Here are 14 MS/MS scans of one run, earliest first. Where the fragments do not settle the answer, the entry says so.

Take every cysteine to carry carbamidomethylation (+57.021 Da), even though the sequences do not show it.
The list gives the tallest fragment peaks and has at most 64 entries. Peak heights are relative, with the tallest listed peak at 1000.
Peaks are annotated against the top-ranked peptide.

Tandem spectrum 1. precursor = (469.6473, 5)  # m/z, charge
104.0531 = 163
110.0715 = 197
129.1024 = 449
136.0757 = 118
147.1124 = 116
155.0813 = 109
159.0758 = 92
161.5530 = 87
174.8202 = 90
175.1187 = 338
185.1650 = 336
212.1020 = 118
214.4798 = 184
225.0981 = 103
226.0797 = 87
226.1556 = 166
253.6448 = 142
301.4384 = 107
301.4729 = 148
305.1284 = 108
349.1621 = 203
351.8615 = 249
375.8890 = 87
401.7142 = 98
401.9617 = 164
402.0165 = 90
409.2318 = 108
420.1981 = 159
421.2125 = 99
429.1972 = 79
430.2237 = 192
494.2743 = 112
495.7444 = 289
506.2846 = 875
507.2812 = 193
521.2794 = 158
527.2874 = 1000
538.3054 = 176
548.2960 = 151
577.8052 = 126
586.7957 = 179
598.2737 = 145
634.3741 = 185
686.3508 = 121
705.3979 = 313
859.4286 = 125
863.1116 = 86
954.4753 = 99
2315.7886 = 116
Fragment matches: 175.1187 is y1 +R; 409.2318 is y3 +PH; 506.2846 is y4 +P; 253.6448 is y4++; 634.3741 is y5 +K; 527.2874 is y10++; 351.8615 is y10+++; 577.8052 is y11++ +T; 495.7444 is b12++; 586.7957 is b14-H2O++; 155.0813 is int PG; 212.1020 is int PGG; 226.1556 is int PK; 349.1621 is int PGGH; 420.1981 is int PGGHA; 494.2743 is int PKPGGG; 548.2960 is int PGGHAK; 104.0531 is M immonium; 110.0715 is H immonium
Top candidate: MPGGPKPGGGPGLSTPGGHAKPPHR, 90%
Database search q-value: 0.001
Neutral mass: 2343.200 Da

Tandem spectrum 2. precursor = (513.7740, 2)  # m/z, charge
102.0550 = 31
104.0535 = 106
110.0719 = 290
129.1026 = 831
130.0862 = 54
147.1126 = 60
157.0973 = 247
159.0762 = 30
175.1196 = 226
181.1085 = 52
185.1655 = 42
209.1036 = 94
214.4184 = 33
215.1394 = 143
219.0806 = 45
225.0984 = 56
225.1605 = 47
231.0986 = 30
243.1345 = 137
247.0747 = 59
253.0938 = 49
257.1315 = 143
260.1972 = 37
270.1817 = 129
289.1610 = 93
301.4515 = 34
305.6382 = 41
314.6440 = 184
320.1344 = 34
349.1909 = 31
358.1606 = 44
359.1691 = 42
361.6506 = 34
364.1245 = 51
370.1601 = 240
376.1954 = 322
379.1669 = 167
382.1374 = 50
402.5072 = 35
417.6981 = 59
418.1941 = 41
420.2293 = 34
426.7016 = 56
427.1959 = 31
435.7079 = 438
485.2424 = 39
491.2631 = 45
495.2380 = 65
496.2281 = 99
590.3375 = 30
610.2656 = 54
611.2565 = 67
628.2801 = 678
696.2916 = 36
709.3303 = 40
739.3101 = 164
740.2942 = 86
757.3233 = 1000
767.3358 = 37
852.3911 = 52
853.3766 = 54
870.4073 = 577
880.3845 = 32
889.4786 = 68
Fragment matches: 147.1126 is y1 +K; 260.1972 is y2 +I; 420.2293 is y3 +C; 491.2631 is y4 +A; 590.3375 is y5 +V; 889.4786 is y8 +AEV; 209.1036 is b2 +HA; 129.1026 is y1-H2O; 130.0862 is y1-NH3; 320.1344 is b3-H2O; 181.1085 is a2; 102.0550 is E immonium; 110.0719 is H immonium
Top candidate: HAEVVACIK, 90%
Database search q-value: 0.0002
Neutral mass: 1025.533 Da

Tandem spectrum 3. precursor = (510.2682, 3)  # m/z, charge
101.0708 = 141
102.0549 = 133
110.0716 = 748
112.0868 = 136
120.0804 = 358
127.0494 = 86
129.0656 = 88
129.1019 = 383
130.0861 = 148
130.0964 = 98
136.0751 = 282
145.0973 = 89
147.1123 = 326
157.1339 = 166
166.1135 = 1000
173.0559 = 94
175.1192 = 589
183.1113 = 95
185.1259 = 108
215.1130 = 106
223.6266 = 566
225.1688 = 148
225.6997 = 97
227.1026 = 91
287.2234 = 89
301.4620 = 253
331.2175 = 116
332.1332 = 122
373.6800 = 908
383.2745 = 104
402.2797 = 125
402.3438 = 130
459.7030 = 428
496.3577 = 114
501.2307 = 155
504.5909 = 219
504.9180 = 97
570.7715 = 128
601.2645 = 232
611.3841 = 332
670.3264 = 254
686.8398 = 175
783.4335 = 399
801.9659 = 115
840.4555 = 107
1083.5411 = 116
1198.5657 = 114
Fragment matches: 175.1192 is y1 +R; 331.2175 is y2 +R; 166.1135 is y2++; 223.6266 is y3++ +D; 373.6800 is y7++; 459.7030 is y9++ +GD; 686.8398 is y13++; 383.2745 is b3 +RLL; 496.3577 is b4 +I; 611.3841 is b5 +D; 783.4335 is b7 +GD; 840.4555 is b8 +G; 1083.5411 is b11 +AGD; 1198.5657 is b12 +D; 215.1130 is y3-NH3++; 601.2645 is y5-NH3; 504.5909 is parent-NH3+++; 101.0708 is int GA-CO; 129.0656 is int GA; 173.0559 is int DG; 112.0868 is R-NH3 immonium
Top candidate: RLLIDGDGAGDDRR, 90%
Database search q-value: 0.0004
From protein: THO complex subunit 7 (THOC7, A0A8D1M7M3)
Neutral mass: 1527.783 Da

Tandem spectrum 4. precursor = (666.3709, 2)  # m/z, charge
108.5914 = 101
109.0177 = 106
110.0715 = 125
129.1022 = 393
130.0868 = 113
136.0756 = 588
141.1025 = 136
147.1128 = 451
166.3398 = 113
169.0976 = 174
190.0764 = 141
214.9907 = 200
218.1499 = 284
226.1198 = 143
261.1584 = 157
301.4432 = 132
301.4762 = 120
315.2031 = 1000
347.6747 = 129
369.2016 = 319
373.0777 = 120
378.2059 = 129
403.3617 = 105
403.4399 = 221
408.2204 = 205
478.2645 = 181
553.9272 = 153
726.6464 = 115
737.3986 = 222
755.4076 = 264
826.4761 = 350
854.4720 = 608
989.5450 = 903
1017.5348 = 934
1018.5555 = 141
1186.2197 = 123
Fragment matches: 147.1128 is y1 +K; 218.1499 is y2 +A; 315.2031 is y3 +P; 478.2645 is y4 +Y; 755.4076 is b7; 378.2059 is b7++; 854.4720 is b8 +V; 1017.5348 is b9 +Y; 129.1022 is y1-H2O; 130.0868 is y1-NH3; 737.3986 is b7-H2O; 369.2016 is b7-H2O++; 826.4761 is a8; 989.5450 is a9; 141.1025 is int PA-CO; 169.0976 is int PA; 136.0756 is Y immonium
Top candidate: RAEPTVTVYPAK, 90%
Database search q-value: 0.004
Neutral mass: 1330.727 Da

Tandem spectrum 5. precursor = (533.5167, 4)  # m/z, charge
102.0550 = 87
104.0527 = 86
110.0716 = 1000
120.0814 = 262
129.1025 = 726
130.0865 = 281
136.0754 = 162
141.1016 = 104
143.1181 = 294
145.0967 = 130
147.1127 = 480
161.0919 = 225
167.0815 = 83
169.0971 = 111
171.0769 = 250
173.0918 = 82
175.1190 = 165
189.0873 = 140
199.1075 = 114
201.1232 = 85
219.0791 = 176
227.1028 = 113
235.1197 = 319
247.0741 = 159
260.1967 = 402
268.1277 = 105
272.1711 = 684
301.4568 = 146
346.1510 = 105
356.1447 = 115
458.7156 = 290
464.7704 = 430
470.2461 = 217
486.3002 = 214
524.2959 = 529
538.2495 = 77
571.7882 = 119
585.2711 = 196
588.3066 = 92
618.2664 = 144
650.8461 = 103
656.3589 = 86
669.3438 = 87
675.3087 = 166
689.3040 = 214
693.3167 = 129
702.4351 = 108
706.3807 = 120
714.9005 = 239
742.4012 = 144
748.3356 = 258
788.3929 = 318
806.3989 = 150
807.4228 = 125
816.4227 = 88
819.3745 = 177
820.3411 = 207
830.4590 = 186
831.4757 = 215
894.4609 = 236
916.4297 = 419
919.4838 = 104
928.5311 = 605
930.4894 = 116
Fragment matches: 175.1190 is y1 +R; 470.2461 is y4 +AHS; 585.2711 is y5 +D; 748.3356 is y6 +Y; 819.3745 is y7 +A; 916.4297 is y8 +P; 458.7156 is y8++; 189.0873 is b2 +TS; 930.4894 is b8; 171.0769 is b2-H2O; 161.0919 is a2; 356.1447 is int EEP; 102.0550 is E immonium; 110.0716 is H immonium; 136.0754 is Y immonium
Top candidate: TSTLRLEEPSTPAYDAHSR, 90%
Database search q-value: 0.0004
Neutral mass: 2130.038 Da
Probable second peptide in the scan: HPEELSLLK [z=2] - 147.1127 is y1; 235.1197 is b2; 260.1967 is y2; 693.3167 is b6; 702.4351 is y6; 806.3989 is b7; 919.4838 is b8; 928.5311 is y8

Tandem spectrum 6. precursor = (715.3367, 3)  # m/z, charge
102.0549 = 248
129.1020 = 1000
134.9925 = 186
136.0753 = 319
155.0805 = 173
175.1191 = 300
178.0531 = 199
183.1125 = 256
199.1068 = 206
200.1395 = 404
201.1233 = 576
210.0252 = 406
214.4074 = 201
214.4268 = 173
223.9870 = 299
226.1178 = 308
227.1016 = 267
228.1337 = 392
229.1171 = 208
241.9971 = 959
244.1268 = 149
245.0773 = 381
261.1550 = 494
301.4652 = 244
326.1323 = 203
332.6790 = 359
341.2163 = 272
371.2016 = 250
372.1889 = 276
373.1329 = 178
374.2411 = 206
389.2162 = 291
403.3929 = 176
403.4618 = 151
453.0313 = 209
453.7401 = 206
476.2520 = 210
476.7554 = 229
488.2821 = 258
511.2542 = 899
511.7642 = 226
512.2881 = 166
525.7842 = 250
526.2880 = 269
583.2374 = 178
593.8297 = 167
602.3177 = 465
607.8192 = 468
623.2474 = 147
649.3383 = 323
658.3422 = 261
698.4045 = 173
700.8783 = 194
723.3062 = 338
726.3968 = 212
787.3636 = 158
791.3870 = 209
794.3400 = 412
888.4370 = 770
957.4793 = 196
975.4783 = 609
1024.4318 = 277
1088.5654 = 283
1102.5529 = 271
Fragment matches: 175.1191 is y1 +R; 723.3062 is y6; 794.3400 is y7 +A; 1024.4318 is y9 +TE; 332.6790 is b5++; 389.2162 is b6++ +L; 453.7401 is b7++ +E; 511.2542 is b8++ +D; 1102.5529 is b9-H2O; 102.0549 is E immonium
Top candidate: RLQHELEDVTEASESMNR, 90%
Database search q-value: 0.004
Neutral mass: 2142.988 Da

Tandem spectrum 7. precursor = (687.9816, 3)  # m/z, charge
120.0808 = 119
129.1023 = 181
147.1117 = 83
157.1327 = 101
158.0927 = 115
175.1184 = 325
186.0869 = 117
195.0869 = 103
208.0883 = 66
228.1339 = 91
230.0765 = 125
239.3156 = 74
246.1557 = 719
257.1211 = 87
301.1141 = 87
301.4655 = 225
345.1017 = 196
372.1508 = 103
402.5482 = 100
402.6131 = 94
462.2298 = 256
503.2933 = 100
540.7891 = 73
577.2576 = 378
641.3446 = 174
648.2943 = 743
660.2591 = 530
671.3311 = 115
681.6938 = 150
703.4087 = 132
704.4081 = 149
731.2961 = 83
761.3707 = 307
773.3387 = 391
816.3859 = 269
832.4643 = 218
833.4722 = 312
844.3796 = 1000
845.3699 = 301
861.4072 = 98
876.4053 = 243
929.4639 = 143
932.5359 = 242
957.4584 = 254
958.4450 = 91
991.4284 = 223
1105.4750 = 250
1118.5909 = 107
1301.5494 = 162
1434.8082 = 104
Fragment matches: 175.1184 is y1 +R; 246.1557 is y2 +A; 462.2298 is y4 +TD; 577.2576 is y5 +D; 648.2943 is y6 +A; 761.3707 is y7 +L; 876.4053 is y8 +D; 991.4284 is y9 +D; 1105.4750 is y10 +N; 660.2591 is b6; 773.3387 is b7 +L; 844.3796 is b8 +A; 957.4584 is b9 +I; 1301.5494 is b12 +NDD; 158.0927 is y1-NH3; 816.3859 is a8; 929.4639 is a9; 228.1339 is int IN; 230.0765 is int ND; 345.1017 is int NDD
Top candidate: GDRSEDLAINDDLADTDAR, 99%
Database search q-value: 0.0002
Neutral mass: 2060.923 Da
Probable second peptide in the scan: AGGADAVQTVTGGLR [z=2] - 186.0869 is b3; 372.1508 is b5; 503.2933 is y5; 703.4087 is y7

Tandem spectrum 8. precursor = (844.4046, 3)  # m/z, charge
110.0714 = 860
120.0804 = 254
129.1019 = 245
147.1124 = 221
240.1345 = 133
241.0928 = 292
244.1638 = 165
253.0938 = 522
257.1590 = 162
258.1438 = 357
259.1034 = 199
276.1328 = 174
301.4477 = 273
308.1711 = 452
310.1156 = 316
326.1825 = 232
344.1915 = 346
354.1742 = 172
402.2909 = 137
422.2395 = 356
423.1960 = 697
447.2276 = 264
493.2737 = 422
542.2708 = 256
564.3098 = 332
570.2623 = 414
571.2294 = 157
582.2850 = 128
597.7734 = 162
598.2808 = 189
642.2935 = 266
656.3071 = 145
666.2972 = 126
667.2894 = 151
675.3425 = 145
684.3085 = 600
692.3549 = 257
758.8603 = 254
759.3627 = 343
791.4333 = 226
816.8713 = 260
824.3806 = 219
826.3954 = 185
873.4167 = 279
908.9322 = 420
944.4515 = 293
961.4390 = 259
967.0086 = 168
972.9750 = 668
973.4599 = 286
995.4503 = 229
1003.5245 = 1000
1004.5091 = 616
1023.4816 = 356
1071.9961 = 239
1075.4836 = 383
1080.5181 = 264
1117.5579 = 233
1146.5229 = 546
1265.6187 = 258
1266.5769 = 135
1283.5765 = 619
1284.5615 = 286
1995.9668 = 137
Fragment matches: 447.2276 is y5; 824.3806 is y8 +FTE; 961.4390 is y9 +H; 1075.4836 is y10 +N; 1146.5229 is y11 +A; 1283.5765 is y12 +H; 642.2935 is y12++; 816.8713 is y15++ +SYV; 873.4167 is y16++ +L; 908.9322 is y17++ +A; 944.4515 is y18++ +A; 972.9750 is y19++ +G; 1023.4816 is y20++ +T; 1080.5181 is y21++ +N; 259.1034 is b4; 1071.9961 is y21-NH3++; 241.0928 is b4-H2O; 354.1742 is b5-H2O; 240.1345 is int SGL-H2O; 258.1438 is int SGL; 110.0714 is H immonium; 120.0804 is F immonium
Top candidate: GGSGLNTGAALSYVHANHFTEAGGSR, 99%
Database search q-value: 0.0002
Neutral mass: 2530.192 Da
Probable second peptide in the scan: LGHDFNPDVQAAFQK [z=2] - 147.1124 is y1; 308.1711 is b3; 422.2395 is y3; 423.1960 is b4; 493.2737 is y4; 564.3098 is y5; 570.2623 is b5; 684.3085 is b6; 791.4333 is y7; 995.4503 is b9; 1117.5579 is y10

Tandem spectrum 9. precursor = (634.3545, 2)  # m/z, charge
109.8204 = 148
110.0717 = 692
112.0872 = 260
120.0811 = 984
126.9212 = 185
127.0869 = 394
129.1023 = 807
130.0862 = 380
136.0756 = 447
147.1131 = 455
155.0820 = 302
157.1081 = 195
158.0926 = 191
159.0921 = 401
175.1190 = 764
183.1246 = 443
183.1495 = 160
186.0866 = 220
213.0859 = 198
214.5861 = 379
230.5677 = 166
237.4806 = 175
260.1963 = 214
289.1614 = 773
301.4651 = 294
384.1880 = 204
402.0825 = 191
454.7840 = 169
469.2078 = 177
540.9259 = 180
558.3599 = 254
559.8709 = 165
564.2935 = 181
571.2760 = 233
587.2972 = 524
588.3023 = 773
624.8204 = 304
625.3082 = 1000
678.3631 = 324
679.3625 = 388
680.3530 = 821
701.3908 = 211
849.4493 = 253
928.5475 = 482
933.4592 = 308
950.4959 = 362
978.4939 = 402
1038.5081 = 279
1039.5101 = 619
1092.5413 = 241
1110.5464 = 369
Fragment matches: 147.1131 is y1 +K; 260.1963 is y2 +L; 558.3599 is y5 +GQL; 928.5475 is y8 +EQL; 155.0820 is b2 +GP; 469.2078 is b5 +NAE; 129.1023 is y1-H2O; 130.0862 is y1-NH3; 127.0869 is a2
Top candidate: GPNAEQLGQLLK, 90%
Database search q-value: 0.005
Neutral mass: 1266.694 Da

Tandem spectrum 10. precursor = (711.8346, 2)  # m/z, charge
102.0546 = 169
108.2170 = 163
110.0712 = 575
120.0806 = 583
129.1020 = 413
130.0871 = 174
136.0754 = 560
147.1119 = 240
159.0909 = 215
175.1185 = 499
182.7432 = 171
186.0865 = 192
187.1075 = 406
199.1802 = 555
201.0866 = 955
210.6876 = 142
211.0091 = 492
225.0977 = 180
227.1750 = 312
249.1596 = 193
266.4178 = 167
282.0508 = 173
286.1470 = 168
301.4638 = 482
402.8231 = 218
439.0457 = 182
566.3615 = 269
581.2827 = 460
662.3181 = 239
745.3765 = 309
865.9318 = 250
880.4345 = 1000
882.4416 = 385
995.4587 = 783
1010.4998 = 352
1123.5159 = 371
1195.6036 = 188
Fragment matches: 175.1185 is y1 +R; 581.2827 is y4 +FMQ; 880.4345 is y7 +GLE; 995.4587 is y8 +D; 1123.5159 is y9 +Q; 201.0866 is b2 +AE; 286.1470 is y2-NH3; 102.0546 is E immonium; 120.0806 is F immonium
Top candidate: AEVQDGLEFMQR, 99%
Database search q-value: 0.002
Neutral mass: 1421.655 Da

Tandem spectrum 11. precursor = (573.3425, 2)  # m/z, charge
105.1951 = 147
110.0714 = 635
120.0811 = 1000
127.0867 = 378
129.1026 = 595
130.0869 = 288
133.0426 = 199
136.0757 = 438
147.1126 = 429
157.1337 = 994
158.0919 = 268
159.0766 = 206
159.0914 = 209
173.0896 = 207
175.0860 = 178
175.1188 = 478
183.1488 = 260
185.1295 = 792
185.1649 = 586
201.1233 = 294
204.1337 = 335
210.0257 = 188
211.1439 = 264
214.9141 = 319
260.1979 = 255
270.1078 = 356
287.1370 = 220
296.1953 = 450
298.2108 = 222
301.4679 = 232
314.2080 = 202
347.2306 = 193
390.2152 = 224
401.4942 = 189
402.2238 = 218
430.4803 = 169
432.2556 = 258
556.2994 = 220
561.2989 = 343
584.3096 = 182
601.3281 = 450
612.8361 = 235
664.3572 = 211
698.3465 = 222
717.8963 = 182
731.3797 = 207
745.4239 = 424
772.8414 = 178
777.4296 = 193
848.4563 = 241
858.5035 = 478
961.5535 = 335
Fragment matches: 147.1126 is y1 +K; 664.3572 is y6; 777.4296 is y7 +L; 848.4563 is y8 +A; 961.5535 is y9 +L; 185.1295 is b2 +AI; 298.2108 is b3 +L; 129.1026 is y1-H2O; 130.0869 is y1-NH3; 157.1337 is a2
Top candidate: AILALTSTLDK, 99%
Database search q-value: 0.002
Neutral mass: 1144.670 Da

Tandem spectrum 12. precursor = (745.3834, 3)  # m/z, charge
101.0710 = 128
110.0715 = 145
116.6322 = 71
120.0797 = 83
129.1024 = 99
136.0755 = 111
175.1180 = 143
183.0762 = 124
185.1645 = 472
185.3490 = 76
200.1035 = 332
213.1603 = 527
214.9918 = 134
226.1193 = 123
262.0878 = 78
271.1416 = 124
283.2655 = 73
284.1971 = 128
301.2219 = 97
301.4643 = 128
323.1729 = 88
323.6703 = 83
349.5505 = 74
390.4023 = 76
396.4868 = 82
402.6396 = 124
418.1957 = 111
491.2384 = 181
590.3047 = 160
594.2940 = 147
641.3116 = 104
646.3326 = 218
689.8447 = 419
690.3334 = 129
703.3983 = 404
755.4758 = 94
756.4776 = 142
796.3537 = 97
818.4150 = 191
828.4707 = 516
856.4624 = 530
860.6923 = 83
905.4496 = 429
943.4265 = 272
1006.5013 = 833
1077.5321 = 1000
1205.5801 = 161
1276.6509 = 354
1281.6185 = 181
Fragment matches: 175.1180 is y1 +R; 796.3537 is y6; 943.4265 is y7 +F; 1281.6185 is y10 +PQI; 641.3116 is y10++; 689.8447 is y11++ +P; 646.3326 is b6; 323.6703 is b6++; 856.4624 is b8 +PL; 828.4707 is a8; 323.1729 is int PPQ; 101.0710 is Q immonium; 120.0797 is F immonium; 136.0755 is Y immonium
Top candidate: RPATGYPLPPQIFNESQYR, 90%
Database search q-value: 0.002
Neutral mass: 2233.128 Da
Probable second peptide in the scan: VLAQATSDLVNAMR [z=2] - 213.1603 is b2; 284.1971 is b3; 491.2384 is y4; 590.3047 is y5; 818.4150 is y7; 905.4496 is y8; 1006.5013 is y9; 1077.5321 is y10

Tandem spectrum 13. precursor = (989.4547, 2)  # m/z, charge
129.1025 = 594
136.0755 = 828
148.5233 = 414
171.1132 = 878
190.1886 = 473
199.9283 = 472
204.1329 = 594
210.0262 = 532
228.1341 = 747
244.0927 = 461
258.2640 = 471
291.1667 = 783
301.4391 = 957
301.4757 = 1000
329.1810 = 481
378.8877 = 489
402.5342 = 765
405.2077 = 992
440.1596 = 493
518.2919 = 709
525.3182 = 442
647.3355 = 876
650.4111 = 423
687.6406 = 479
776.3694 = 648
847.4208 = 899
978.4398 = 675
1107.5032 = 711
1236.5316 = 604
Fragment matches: 204.1329 is y2 +GK; 291.1667 is y3 +S; 405.2077 is y4 +N; 518.2919 is y5 +L; 647.3355 is y6 +E; 776.3694 is y7 +E; 847.4208 is y8 +A; 978.4398 is y9 +M; 1107.5032 is y10 +E; 1236.5316 is y11 +E; 171.1132 is b2 +VA; 228.1341 is b3 +G; 329.1810 is b4 +T; 129.1025 is y1-H2O; 244.0927 is int GEG
Top candidate: VAGTGEGGLEEMAEELNSGK, 99%
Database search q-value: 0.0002
Neutral mass: 1976.895 Da

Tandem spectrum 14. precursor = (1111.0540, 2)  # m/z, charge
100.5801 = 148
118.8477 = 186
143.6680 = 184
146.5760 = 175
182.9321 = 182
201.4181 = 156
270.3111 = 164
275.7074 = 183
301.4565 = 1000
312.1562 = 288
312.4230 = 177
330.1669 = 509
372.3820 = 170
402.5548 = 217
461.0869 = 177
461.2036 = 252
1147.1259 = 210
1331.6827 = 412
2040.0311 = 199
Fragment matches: 1331.6827 is y12; 330.1669 is b3 +DTL; 461.2036 is b4 +M; 312.1562 is b3-H2O
Top candidate: DTLMISQTPEVTCVVVDVSK, 60%
Neutral mass: 2220.093 Da

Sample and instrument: Species: Sus scrofa domesticus. Protease used: trypsin. Fragmentation: HCD; instrument: Q Exactive HF.